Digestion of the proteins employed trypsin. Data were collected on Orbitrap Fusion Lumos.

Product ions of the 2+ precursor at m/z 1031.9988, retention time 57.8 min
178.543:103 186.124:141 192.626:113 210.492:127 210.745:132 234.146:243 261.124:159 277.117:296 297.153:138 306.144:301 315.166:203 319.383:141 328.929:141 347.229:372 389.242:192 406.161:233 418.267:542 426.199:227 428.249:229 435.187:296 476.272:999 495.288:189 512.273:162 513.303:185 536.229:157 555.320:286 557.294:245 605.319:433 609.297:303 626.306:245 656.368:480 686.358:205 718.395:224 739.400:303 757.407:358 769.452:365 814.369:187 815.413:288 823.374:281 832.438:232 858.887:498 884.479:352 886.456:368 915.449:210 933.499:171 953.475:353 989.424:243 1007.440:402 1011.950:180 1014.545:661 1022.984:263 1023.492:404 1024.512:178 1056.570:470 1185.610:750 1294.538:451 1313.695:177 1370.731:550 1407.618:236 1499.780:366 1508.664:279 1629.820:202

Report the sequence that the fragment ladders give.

The precursor's neutral mass is 2061.983 Da, given m/z 1031.9988 and charge 2+.

y series (read from the C-terminus; start 19.018, water plus a proton):
y2 234.146: +215.128 = maybe K + S; order not shown
y3 347.229: +113.083 = L/I
y4 418.267: +71.038 = A
y5 555.320: +137.053 = H
y6 656.368: +101.048 = T
y7 769.452: +113.084 = L/I
y8 884.479: +115.027 = D
y10 1056.570: +172.091 = maybe A + T; order not shown
y11 1185.610: +129.040 = E
y12 1313.695: +128.085 = K
y13 1370.731: +57.036 = G
y14 1499.780: +129.049 = E
Remaining mass between the last y ion and MH+: 563.21 = a stretch that the mass alone does not identify

b series read N-terminus first; origin at a proton (1.007):
b(n) 306.144: +305.137 = a stretch that the mass alone does not identify
b(n) 435.187: +129.043 = E
b(n) 1007.440: +572.253 = a stretch that the mass alone does not identify
b(n) 1294.538: +287.098 = a stretch that the mass alone does not identify
b(n) 1407.618: +113.080 = L/I
b(n) 1508.664: +101.046 = T

b 435.187 plus y 1499.780 differs from the neutral mass plus two protons by 129.03 = E

The steps fix [305.137 Da]EEEGKE[172.091 Da]DLTHAL[215.128 Da], where a mass stands for residues that they leave open. L is written for L/I.

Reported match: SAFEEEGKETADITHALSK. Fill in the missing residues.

- SAF: calculated 305.138, observed 305.137
- TA: calculated 172.085, observed 172.091
- SK: calculated 215.127, observed 215.128
Total: 2061.985 Da calculated, 2061.983 Da from the precursor.

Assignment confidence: confident, 99%
Marked peaks:
186.12	GK internal
234.15	y2
277.12	FE internal
297.15	EGK-H2O internal
306.14	b3
315.17	EGK internal
347.23	y3
406.16	FEE internal
418.27	y4
435.19	b4
555.32	y5
656.37	y6
769.45	y7
814.37	b15-H2O++
823.37	b15++
858.89	b16++
884.48	y8
915.45	b17++
989.42	b9-H2O
1007.44	b9
1022.98	precursor-H2O++
1023.49	precursor-NH3++
1056.57	y10
1185.61	y11
1294.54	b12
1313.70	y12
1370.73	y13
1407.62	b13
1499.78	y14
1508.66	b14